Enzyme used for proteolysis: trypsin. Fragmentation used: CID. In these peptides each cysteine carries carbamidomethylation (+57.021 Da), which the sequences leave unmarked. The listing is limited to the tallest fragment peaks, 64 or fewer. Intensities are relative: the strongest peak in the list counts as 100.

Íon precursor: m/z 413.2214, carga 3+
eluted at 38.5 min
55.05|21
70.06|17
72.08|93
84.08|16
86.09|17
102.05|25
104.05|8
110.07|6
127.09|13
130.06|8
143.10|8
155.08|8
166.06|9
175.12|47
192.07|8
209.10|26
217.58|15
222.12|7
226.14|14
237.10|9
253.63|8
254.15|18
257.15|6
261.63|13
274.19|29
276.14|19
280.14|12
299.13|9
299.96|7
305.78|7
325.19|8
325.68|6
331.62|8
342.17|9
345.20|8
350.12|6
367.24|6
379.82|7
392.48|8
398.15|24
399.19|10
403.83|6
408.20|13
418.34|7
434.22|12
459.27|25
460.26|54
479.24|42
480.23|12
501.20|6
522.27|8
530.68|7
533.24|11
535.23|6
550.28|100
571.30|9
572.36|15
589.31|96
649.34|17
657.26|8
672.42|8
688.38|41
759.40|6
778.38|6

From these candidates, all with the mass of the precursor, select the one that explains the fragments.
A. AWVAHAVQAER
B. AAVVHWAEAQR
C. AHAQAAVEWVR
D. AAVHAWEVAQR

Pick C, AHAQAAVEWVR. Count the b and y ions that match: 1 for A, 1 for B, 12 for C and 1 for D.

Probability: 0.99
Assigned peaks: 72.08 immonium V, 102.05 immonium E, 110.07 immonium H, 175.12 y1, 209.10 b2, 222.12 y3-NH3(2+), 274.19 y2, 280.14 b3, 408.20 b4, 460.26 y3, 479.24 b5, 533.24 b6-NH3, 550.28 b6, 571.30 y4-H2O, 589.31 y4, 649.34 b7, 688.38 y5, 778.38 b8